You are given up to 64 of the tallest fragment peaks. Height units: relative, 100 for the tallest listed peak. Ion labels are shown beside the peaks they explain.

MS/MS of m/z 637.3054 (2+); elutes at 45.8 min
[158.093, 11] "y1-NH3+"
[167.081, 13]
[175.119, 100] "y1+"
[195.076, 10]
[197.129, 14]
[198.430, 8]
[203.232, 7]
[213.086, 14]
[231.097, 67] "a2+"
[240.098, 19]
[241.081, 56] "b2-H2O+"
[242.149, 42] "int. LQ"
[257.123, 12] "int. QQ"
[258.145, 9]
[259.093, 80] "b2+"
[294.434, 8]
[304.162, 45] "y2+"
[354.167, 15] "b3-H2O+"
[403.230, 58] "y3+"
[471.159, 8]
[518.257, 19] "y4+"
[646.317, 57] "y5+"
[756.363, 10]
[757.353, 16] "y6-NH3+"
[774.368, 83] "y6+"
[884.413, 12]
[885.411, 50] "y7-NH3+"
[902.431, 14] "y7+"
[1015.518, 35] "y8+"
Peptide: EELQQQDVER
Confidence: 99%
Not ruled out: none
Calculated monoisotopic mass: 1272.5946 Da; Error: +1.3 ppm; Explained intensity: 85%; Protein match: CBP80/20-dependent translation initiation factor (Ctif, Q6PEE2); Protein's organism: Mus musculus; Observed mass: 1272.596 Da

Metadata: Sample: Mus musculus. The protease used was trypsin. For these measurements the instrument was Q Exactive and fragmentation was done by HCD.